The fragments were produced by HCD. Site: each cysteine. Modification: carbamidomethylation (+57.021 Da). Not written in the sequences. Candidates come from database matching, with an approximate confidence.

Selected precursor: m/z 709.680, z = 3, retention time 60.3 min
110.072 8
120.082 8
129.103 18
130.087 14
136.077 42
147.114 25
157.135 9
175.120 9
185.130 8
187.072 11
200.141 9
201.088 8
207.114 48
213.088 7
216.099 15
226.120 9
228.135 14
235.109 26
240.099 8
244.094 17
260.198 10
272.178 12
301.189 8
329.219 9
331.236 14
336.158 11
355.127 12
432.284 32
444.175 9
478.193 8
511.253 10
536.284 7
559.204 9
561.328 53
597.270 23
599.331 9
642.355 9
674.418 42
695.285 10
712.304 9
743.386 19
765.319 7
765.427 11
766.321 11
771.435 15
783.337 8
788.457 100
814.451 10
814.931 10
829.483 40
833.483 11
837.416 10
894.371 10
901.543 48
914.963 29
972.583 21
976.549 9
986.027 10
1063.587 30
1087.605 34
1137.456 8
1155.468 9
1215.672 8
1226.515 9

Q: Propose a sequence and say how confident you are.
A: [Carbamyl]-YTNFDAERDALNIETAIK
Estimated probability: 90%
Competing matches: none close

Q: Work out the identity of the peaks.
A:
- 147.114: y(1) +K
- 260.198: y(2) +I
- 331.236: y(3) +A
- 432.284: y(4) +T
- 561.328: y(5) +E
- 674.418: y(6) +I
- 788.457: y(7) +N
- 901.543: y(8) +L
- 972.583: y(9) +A
- 1087.605: y(10) +D
- 1155.468: b(9)
- 1226.515: b(10) +A
- 129.103: y(1)-H2O
- 130.087: y(1)-NH3
- 771.435: y(7)-NH3
- 157.135: internal AL-CO
- 185.130: internal AL
- 187.072: internal DA
- 200.141: internal LN-CO
- 201.088: internal AE
- 216.099: internal TN
- 228.135: internal LN
- 478.193: internal TNFD
- 120.082: imm(F)
- 136.077: imm(Y)

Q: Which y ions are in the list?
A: y1, y2, y3, y4, y5, y6, y7, y8, y9 and y10.